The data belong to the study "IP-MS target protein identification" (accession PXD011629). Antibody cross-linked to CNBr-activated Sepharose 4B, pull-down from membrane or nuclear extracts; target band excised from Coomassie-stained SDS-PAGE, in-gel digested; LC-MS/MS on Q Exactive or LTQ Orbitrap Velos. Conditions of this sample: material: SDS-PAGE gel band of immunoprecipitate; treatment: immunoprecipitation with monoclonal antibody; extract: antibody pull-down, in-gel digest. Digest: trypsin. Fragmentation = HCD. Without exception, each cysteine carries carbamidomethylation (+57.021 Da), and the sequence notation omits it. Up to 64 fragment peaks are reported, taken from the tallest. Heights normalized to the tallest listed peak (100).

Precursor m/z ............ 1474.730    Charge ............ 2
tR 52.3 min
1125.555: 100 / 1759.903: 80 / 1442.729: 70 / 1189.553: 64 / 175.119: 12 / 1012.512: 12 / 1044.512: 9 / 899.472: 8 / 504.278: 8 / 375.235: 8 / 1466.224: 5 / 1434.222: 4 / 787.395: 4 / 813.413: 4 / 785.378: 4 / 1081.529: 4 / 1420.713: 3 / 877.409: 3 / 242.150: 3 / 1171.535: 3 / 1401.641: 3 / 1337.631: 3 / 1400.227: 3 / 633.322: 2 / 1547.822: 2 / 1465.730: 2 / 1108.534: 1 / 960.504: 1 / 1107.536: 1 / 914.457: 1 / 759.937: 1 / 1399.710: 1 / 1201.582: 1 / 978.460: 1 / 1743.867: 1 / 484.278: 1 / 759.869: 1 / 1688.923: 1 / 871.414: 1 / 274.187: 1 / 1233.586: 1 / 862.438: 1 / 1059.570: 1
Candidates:
1. LQLEYVDVVFANRPDPNTPM[+15.9949]EETVR - high, 99%
Molecular formula: C129H202N34O43S | Calculated monoisotopic mass: 2947.4386 Da | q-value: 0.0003 | Measured neutral mass: 2947.445 Da
Ion assignments: 175.119 -> y(1) | 274.187 -> y(2) | 375.235 -> y(3) | 504.278 -> y(4) | 633.322 -> y(5) | 877.409 -> y(7) | 978.460 -> y(8) | 1189.553 -> y(10) | 1401.641 -> y(12) | 1044.512 -> y(18)++ | 242.150 -> b(2) | 484.278 -> b(4) | 960.504 -> b(8) | 1059.570 -> b(9) | 1547.822 -> b(13) | 1759.903 -> b(15) | 813.413 -> y(7)-CH4SO | 914.457 -> y(8)-CH4SO | 1125.555 -> y(10)-CH4SO | 1171.535 -> y(10)-H2O | 1337.631 -> y(12)-CH4SO | 1012.512 -> y(18)-CH4SO++ | 1442.729 -> parent-CH4SO++ | 1465.730 -> parent-H2O++ | 1466.224 -> parent-NH3++